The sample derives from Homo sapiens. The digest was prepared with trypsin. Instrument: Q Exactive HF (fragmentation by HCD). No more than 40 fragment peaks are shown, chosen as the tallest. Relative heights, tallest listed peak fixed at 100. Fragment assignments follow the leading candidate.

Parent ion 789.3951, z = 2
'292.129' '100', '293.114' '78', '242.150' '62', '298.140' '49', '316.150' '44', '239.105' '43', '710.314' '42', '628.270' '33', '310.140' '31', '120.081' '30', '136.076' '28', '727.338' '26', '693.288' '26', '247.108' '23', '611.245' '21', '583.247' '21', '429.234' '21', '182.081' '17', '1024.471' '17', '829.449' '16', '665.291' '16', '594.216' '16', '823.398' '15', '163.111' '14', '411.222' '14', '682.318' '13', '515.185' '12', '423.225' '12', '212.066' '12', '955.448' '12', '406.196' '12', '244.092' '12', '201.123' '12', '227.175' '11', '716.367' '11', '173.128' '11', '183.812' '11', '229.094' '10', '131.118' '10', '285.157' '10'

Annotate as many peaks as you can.
imm. Y 136.08, y1+ 182.08, b2-NH3+ 212.07, b2+ 229.09, int(GNL) 285.16, y2-H2O+ 292.13, y2-NH3+ 293.11, int(IDS-H2O) 298.14, y2+ 310.14, int(IDS) 316.15, y3-NH3+ 406.20, y3+ 423.23, int(IDSL) 429.23, b5+ 515.19, b6-NH3+ 611.25, b6+ 628.27, b7-NH3+ 710.31, b7+ 727.34, b8-NH3+ 823.40, b9+ 955.45, b10-H2O+ 1024.47

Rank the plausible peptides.
1. NNDGNLVIDSLLQY, probability 0.99

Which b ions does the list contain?
b2, b5, b6, b7 and b9.